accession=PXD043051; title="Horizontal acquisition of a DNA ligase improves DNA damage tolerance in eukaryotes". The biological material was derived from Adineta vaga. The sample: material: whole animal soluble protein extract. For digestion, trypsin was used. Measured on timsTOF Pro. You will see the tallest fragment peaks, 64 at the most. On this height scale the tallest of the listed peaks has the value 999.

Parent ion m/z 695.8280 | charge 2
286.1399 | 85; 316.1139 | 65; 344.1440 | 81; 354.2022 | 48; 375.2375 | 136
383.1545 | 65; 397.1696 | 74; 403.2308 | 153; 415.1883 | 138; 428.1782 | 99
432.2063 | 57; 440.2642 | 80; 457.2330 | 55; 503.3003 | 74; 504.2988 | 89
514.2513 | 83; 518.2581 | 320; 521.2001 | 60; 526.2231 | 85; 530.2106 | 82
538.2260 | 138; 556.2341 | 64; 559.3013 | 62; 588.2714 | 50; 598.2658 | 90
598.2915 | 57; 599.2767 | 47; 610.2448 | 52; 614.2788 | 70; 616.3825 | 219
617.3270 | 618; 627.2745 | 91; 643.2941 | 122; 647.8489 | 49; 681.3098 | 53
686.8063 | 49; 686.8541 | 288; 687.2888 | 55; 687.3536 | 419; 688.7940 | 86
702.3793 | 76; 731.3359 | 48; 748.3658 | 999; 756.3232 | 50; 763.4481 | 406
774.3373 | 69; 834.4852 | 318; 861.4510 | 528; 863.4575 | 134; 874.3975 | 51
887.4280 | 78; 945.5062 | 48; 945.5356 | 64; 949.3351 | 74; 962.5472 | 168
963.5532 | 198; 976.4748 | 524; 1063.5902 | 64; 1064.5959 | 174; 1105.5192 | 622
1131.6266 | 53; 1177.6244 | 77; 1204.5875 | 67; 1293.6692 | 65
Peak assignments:
- b3, 286.14
- int VED, 344.14
- b4-H2O, 397.17
- y3, 403.23
- int VEDL, 457.23
- y4, 518.26
- b5, 530.21
- y5, 617.33
- b6, 643.29
- y6-NH3, 731.34
- y6, 748.37
- b7-H2O, 756.32
- b7, 774.34
- y7, 861.45
- y8, 976.47
- y9, 1105.52
- y10, 1204.59
Suggested sequence: GEVEDLMVDVER [0.99]
Elemental formula: C57H95N15O23S | Theoretical neutral mass: 1389.6446 Da | Matched intensity: 47% | Neutral mass: 1389.641 Da | Termini: one end was not made by the enzyme